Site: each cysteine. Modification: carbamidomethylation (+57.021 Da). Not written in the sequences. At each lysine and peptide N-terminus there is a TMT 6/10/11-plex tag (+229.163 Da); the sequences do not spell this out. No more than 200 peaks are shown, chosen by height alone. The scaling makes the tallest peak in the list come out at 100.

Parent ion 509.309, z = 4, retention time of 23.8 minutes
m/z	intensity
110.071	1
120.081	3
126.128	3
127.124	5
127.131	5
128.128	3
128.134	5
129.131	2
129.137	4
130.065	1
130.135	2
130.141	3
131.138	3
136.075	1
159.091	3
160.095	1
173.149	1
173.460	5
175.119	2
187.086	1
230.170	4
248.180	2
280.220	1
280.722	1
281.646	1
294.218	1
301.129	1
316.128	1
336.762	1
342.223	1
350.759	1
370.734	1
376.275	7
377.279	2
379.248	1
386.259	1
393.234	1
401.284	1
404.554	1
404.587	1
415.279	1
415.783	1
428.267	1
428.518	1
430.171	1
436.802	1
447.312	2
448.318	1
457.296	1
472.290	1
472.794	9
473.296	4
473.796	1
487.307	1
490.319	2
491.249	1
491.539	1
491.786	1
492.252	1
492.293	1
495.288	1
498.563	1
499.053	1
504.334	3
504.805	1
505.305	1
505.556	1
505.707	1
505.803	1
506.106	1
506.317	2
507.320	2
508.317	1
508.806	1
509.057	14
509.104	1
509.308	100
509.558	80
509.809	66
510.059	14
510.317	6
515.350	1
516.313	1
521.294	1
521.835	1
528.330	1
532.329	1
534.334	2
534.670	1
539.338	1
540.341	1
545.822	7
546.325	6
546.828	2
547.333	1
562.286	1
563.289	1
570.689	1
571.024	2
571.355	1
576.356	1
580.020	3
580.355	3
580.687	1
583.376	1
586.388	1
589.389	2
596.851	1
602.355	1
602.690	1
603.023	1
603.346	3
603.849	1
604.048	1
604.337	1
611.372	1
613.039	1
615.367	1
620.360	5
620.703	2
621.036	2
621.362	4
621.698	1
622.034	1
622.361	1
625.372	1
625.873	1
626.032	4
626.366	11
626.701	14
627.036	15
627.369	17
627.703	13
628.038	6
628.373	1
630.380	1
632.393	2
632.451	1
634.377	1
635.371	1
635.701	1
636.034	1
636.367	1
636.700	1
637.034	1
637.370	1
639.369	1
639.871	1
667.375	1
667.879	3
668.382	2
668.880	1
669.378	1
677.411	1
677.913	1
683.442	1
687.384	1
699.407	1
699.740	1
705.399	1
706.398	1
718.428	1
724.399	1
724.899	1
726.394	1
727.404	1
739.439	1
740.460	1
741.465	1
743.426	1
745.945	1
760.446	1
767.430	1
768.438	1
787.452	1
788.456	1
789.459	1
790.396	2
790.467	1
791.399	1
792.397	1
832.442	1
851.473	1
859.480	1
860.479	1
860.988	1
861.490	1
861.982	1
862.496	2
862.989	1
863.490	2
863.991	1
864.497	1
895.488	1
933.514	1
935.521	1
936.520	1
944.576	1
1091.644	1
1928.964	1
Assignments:
120.081: imm. F
126.128: tag reporter
127.124: tag reporter
127.131: tag reporter
128.128: tag reporter
128.134: tag reporter
129.131: tag reporter
129.137: tag reporter
130.135: tag reporter
130.141: tag reporter
131.138: tag reporter
159.091: imm. W
160.095: imm. W isotope
175.119: y1
230.170: tag ion
294.218: b1 2+
342.223: y4-NH3 2+
350.759: b2 2+
370.734: y5-NH3 2+
379.248: y5 2+
415.279: b3 2+
415.783: b3 2+ isotope
472.290: y6 2+
472.794: b4 2+
473.296: b4 2+ isotope
473.796: b4 2+ 2nd isotope
504.805: precursor-H2O 4+
509.308: precursor 4+
509.558: precursor 4+ isotope
509.809: precursor 4+ 2nd isotope
510.059: precursor 4+ 3rd isotope
515.350: y2-NH3
545.822: y7 2+
546.325: y7 2+ isotope
546.828: y7 2+ 2nd isotope
547.333: y7 2+ 3rd isotope
583.376: int(GPAK)
586.388: y3-NH3
620.703: b10 3+
621.036: b10 3+ isotope
639.369: b6 2+
639.871: b6 2+ isotope
667.879: b7 2+
668.382: b7 2+ isotope
668.880: b7 2+ 2nd isotope
669.378: b7 2+ 3rd isotope
683.442: y4-NH3
724.399: y10 2+
724.899: y10 2+ isotope
740.460: y5-NH3
741.465: y5-NH3 isotope
944.576: b4
1091.644: b5
Peptide call: KIEDFWGPAKR
Confidence: 99%
Molecular formula: C87[13C]12H155N20[15N]3O22
Backbone bonds with an ion: 8 of 10
From protein: Dynein axonemal heavy chain 7 (DNAH7, Q8WXX0)

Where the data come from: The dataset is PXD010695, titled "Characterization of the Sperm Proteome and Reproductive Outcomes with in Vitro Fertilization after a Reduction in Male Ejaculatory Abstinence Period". The sample material stems from Homo sapiens. The sample: material: sperm from semen; clinical group: normal. The peptides result from digestion with trypsin. Instrument and fragmentation method: Orbitrap Fusion, HCD.